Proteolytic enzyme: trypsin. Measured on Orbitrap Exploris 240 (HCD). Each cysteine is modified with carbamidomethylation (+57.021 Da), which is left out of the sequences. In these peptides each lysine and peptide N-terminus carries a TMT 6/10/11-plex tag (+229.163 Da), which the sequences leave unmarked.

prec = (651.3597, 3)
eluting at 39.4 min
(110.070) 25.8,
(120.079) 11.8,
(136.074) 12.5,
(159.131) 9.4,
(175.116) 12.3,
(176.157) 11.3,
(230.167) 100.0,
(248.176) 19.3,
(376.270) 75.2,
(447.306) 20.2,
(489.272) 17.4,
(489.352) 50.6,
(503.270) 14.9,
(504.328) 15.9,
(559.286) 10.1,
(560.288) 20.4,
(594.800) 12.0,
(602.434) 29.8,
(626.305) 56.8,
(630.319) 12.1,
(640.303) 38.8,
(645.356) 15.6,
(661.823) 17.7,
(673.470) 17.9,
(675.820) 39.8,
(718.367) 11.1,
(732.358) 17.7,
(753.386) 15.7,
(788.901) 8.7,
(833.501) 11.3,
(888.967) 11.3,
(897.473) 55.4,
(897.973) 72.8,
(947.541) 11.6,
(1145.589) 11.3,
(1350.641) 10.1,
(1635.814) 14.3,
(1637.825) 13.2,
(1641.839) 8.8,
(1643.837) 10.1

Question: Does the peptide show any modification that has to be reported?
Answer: No modification to report.

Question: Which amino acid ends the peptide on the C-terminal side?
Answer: Lysine [K].

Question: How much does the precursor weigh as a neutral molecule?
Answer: The value is 1951.057 Da, the product of (m/z − 1.00728) and 3.

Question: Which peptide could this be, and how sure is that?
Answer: CKEENCAILK [99%]

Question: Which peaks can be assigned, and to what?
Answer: 376.270: y_1 | 489.352: y_2 | 602.434: y_3 | 673.470: y_4 | 833.501: y_5 | 947.541: y_6 | 503.270: b_4++ | 560.288: b_5++ | 640.303: b_6++ | 1350.641: b_7 | 675.820: b_7++ | 732.358: b_8++ | 788.901: b_9++ | 594.800: y_8-NH3++ | 645.356: precursor-H2O+++ | 230.167: tag ion

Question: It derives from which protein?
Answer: Thimet oligopeptidase (Thop1, Q8C1A5), residues 248 to 257.

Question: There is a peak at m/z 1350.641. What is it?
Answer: Ion b_7 is the peak at m/z 1350.641: the first 7 residues (CKEENCA), charge 1+.

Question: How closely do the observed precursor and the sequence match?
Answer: Theoretical m/z = 651.3686, thus error = -13.6 ppm.

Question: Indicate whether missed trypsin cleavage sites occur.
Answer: Yes, 1; the enzyme did not cut after K2.